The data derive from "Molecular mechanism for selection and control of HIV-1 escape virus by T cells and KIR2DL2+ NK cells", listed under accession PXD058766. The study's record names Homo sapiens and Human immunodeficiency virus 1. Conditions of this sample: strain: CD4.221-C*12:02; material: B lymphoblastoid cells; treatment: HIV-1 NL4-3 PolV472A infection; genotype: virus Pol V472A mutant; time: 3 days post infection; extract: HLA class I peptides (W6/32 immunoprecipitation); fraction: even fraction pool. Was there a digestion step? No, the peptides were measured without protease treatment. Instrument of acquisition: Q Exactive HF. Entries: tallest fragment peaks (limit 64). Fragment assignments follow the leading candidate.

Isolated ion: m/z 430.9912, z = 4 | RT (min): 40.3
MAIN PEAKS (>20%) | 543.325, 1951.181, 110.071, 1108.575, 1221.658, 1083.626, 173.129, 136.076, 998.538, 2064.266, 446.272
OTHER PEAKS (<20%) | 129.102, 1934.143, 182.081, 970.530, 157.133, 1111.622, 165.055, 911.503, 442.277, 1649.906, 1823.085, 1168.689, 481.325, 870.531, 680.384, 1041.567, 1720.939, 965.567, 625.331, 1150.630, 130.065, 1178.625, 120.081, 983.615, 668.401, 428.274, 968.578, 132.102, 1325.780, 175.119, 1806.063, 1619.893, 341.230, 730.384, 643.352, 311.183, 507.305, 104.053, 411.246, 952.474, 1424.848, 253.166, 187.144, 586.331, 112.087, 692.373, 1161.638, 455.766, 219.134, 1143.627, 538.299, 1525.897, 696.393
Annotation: 104.053 (M immonium) | 110.071 (H immonium) | 112.087 (R-NH3 immonium) | 311.183 (PGR internal) | 446.272 (y4+) | 455.766 (b8++) | 543.325 (y5+) | 668.401 (a6+) | 680.384 (y6+) | 696.393 (b6+) | 1041.567 (b9+) | 1150.630 (a10+) | 1178.625 (b10+) | 1649.906 (y14+) | 1720.939 (prec+)
First choice: APRKGWTLMHPGRLT
Reliability: fairly high
Modified residues: none
Chemical formula: C77H125N25O18S
Theoretical neutral mass: 1719.9355 Da
Mass error: +0.1 ppm
Bonds covered: 6 of 14
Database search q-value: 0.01
Protein: Procollagen-lysine,2-oxoglutarate 5-dioxygenase 1 (PLOD1, Q02809)
Residues: 691-705
Stretches of unproven order: P2-W6, T7-L8, G12-T15